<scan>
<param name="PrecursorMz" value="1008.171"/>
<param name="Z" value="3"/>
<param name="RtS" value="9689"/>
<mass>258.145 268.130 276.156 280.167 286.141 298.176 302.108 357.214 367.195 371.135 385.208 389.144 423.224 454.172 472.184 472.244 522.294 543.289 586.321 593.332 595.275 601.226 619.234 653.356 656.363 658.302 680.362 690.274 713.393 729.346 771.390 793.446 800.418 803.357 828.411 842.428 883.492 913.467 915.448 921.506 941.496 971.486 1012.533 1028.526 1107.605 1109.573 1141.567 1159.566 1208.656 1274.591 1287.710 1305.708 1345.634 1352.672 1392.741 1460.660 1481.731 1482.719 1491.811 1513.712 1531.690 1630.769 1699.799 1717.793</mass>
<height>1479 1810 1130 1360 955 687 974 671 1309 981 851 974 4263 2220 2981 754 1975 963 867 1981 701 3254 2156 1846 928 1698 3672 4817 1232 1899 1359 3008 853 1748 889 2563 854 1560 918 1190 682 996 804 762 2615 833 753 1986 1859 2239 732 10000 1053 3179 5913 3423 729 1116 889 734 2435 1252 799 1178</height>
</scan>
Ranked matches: {"FN(-nh3)GSTEALDKLDADAVSPTVSQLSAVFEK": 0.70}
Measured neutral mass: 3021.491 Da
Marked peaks: 276.16: y2, 423.22: y3, 522.29: y4, 593.33: y5, 680.36: y6, 793.45: y7, 921.51: y8, 1107.61: y10, 1208.66: y11, 1305.71: y12, 653.36: y12++, 1392.74: y13, 1491.81: y14, 389.14: b4, 619.23: b6, 690.27: b7, 803.36: b8, 1159.57: b11, 1274.59: b12, 1345.63: b13, 1460.66: b14, 1531.69: b15, 1630.77: b16, 1717.79: b17, 258.15: y2-H2O, 1352.67: y26-NH3++, 371.14: b4-H2O, 472.18: b5-H2O, 601.23: b6-H2O, 280.17: int. PTV-H2O, 286.14: int. DAV, 298.18: int. PTV, 357.21: int. LDK, 385.21: int. VSPT, 472.24: int. DKLD

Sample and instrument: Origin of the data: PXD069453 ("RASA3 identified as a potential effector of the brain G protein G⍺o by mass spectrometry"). The sample under study is from Mus musculus. Sample details: material: whole brain lysate immunoprecipitate; treatment: anti-Gαo IP, GTPγS; dose: 100 µM nucleotide; extract: gel plug in-gel tryptic digest. The protease here was trypsin. The mass spectrometer used for acquisition was Q Exactive Plus.